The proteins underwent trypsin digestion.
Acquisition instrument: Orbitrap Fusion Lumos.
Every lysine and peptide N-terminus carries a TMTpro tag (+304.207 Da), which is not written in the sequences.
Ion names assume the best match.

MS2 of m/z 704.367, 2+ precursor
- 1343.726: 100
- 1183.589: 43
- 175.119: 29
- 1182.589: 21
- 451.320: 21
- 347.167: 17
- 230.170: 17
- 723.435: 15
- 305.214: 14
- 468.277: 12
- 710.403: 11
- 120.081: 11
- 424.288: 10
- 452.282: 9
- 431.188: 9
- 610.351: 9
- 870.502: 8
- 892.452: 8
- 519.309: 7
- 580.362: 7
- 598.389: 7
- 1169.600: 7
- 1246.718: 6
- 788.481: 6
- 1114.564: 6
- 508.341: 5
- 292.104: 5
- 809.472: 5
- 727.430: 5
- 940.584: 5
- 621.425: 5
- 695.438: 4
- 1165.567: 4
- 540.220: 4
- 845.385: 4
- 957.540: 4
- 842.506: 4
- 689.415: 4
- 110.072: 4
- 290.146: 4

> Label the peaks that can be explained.
  175.119 y1
  723.435 b4
  305.214 cleaved tag
  120.081 imm F
  424.288 a1
  452.282 b1
  610.351 b3
  870.502 b5
  892.452 y8-CH4SO
  695.438 a4
  842.506 a5
  290.146 y2

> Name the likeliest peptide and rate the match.
#1 FGTLFTM[+15.9949]DR: very strong

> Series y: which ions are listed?
y1 and y2.

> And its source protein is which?
Transforming growth factor-beta-induced protein ig-h3 (Tgfbi, P82198), residues 488 to 496.